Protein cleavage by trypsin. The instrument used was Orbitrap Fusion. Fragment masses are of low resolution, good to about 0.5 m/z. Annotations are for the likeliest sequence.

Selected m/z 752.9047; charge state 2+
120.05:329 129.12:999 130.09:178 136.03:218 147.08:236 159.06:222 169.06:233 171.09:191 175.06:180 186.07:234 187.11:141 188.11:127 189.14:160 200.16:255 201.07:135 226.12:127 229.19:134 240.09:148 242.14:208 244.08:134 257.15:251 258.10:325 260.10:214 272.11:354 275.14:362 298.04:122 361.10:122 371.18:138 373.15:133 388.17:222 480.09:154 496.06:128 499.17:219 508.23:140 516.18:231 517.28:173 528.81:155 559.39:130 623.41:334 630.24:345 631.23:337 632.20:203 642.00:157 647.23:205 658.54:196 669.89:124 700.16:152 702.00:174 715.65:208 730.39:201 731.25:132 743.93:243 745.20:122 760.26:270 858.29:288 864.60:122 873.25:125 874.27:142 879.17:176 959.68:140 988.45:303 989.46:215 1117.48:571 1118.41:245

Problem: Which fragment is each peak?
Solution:
129.12,y1-H2O
147.08,y1
171.09,b2-H2O
189.14,b2
257.15,y2-H2O
258.10,y2-NH3
260.10,b3
275.14,y2
371.18,y3-NH3 or b4-NH3
388.17,b4 or y3
499.17,b5-H2O or y4-NH3
516.18,y4
559.39,y9++ or b10++
623.41,y10++
630.24,y5-NH3
647.23,y5
743.93,p-H2O++
745.20,b7
760.26,y6
858.29,b8
988.45,y8
1117.48,y9
1118.41,y9 isotope

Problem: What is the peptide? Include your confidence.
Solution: TSAKEDLLMQIQK [secure]

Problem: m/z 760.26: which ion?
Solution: Ion: y6. m/z: 760.26. Corresponds to the last 6 residues (LMQIQK), charge 1+.